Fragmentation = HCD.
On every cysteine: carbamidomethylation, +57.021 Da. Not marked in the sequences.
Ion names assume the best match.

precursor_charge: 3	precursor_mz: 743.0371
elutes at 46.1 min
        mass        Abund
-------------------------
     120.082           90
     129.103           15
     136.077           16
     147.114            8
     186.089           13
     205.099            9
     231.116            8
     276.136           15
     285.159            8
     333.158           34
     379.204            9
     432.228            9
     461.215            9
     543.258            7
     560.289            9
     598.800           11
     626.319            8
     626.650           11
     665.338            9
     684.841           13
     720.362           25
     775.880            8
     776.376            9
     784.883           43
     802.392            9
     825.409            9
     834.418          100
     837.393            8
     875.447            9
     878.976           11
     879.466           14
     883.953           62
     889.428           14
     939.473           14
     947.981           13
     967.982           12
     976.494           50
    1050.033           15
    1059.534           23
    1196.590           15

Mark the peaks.
y1 +K at 147.11; y3 +TM at 379.20; y6 +SQA at 665.34; y7 +H at 802.39; y8 +S at 889.43; y10 +GL at 1059.53; y11 +H at 1196.59; y11²⁺ at 598.80; y13²⁺ +TA at 684.84; y14²⁺ +A at 720.36; y15²⁺ +E at 784.88; y16²⁺ +V at 834.42; y17²⁺ +V at 883.95; y18²⁺ +Q at 947.98; y19²⁺ +G at 976.49; y20²⁺ +F at 1050.03; b3 +GAF at 276.14; b4 +G at 333.16; b5 +Q at 461.22; b6 +V at 560.29; b17²⁺ at 825.41; y1-H2O at 129.10; y4-H2O at 432.23; y15-H2O²⁺ at 775.88; y15-NH3²⁺ at 776.38; y17-NH3²⁺ at 875.45; y18-NH3²⁺ at 939.47; y19-NH3²⁺ at 967.98; b6-NH3 at 543.26; int GQ at 186.09; int FG at 205.10; int GQV at 285.16; F immonium at 120.08

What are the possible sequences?
GAFGQVVEATAHGLSHSQATMK
P(correct): 0.99
Alternative assignments: -

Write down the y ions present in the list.
y1, y3, y6, y7, y8, y10, y11, y13, y14, y15, y16, y17, y18, y19 and y20.

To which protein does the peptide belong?
Platelet-derived growth factor receptor beta (PDGFRB, P09619), residues 609 to 630.